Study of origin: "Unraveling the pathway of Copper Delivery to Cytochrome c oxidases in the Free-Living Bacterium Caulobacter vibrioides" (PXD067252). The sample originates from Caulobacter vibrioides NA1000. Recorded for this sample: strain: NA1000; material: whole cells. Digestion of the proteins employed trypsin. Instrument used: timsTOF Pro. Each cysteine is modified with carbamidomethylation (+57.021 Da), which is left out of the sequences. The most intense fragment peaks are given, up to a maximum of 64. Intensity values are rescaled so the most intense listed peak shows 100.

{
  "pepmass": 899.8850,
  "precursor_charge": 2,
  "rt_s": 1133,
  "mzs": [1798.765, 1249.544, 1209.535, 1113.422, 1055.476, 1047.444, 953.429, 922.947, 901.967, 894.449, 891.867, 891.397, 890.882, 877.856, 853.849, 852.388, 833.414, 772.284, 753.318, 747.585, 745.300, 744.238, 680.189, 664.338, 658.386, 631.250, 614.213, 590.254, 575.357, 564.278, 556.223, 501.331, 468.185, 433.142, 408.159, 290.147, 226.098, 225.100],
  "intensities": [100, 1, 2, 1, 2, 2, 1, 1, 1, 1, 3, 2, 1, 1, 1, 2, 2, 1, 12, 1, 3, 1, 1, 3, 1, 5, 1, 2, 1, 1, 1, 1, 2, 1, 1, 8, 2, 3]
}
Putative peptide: SHDQYNTTVYGQDDR
P(correct): 0.99
Other candidates: none
Matched intensity: 78%
Observed mass: 1797.755 Da
Residues the ladder does not order: S1-H2, D3-Q4, G11-D13, D14-R15
Labelled peaks: {"1798.765": "p", "753.318": "y6", "290.147": "y2", "631.250": "b5", "745.300": "b6", "225.100": "b2", "852.388": "y7", "590.254": "y5", "468.185": "b4", "890.882": "p-H2O 2+", "953.429": "y8"}